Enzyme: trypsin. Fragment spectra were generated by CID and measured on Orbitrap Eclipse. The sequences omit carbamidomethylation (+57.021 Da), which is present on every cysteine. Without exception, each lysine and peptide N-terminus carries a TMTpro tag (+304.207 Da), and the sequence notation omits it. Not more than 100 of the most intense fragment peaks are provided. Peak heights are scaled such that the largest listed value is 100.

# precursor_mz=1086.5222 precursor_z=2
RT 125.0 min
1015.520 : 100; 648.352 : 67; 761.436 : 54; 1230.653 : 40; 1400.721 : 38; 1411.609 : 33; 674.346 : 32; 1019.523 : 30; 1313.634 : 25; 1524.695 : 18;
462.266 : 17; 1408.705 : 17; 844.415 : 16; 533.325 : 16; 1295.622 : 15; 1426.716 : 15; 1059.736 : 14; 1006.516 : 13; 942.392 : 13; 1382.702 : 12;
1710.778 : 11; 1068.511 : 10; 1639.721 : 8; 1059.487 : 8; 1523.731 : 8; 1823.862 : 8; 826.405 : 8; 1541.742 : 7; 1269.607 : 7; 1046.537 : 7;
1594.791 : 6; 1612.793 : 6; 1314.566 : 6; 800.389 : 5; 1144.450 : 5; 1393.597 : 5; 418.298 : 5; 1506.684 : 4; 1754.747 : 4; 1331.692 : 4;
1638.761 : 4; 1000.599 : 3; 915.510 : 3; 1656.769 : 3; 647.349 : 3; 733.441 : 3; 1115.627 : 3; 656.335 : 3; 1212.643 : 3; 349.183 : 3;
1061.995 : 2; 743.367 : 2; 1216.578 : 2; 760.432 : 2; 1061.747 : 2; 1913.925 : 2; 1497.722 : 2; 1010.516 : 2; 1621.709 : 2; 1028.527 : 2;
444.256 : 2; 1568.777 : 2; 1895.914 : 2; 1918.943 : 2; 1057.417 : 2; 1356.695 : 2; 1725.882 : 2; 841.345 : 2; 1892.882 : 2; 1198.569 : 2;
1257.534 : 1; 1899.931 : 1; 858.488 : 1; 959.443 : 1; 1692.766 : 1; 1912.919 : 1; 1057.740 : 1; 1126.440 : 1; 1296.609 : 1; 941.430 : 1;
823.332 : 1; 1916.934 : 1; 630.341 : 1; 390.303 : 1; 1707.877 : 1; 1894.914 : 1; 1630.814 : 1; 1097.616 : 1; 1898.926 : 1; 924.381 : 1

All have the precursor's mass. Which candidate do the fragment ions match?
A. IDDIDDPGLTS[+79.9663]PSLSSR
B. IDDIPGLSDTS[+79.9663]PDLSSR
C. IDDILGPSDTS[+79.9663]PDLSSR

The answer is B.

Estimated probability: 0.99
Peaks accounted for: y3+ = 349.183, a1+ = 390.303, b1+ = 418.298, y4-H2O+ = 444.256, y4+ = 462.266, b2+ = 533.325, b3-H2O+ = 630.341, b3+ = 648.352, y6-H2O+ = 656.335, y6+ = 674.346, a4+ = 733.441, y7-H3PO4+ = 743.367, b4+ = 761.436, y7-H2O+ = 823.332, y7+ = 841.345, y8-H3PO4+ = 844.415, b5+ = 858.488, b6+ = 915.510, y8-H2O+ = 924.381, y8+ = 942.392, y9-H3PO4+ = 959.443, y9+ = 1057.417, b8-H2O+ = 1097.616, b8+ = 1115.627, y10-H2O+ = 1126.440, y10+ = 1144.450, b9-H2O+ = 1212.643, y12-H3PO4+ = 1216.578, b9+ = 1230.653, y11+ = 1257.534, y13-H3PO4+ = 1313.634, y12+ = 1314.566, b10+ = 1331.692, y13-H2O+ = 1393.597, b11-H3PO4+ = 1400.721, y13+ = 1411.609, y14-H3PO4+ = 1426.716, y14-H2O+ = 1506.684, y14+ = 1524.695, y15-H3PO4+ = 1541.742, b13-H3PO4+ = 1612.793, y15-H2O+ = 1621.709, y15+ = 1639.721, y16-H3PO4+ = 1656.769, b13-H2O+ = 1692.766, b13+ = 1710.778, b14-H3PO4+ = 1725.882, y16+ = 1754.747, b14+ = 1823.862, b15-H2O+ = 1892.882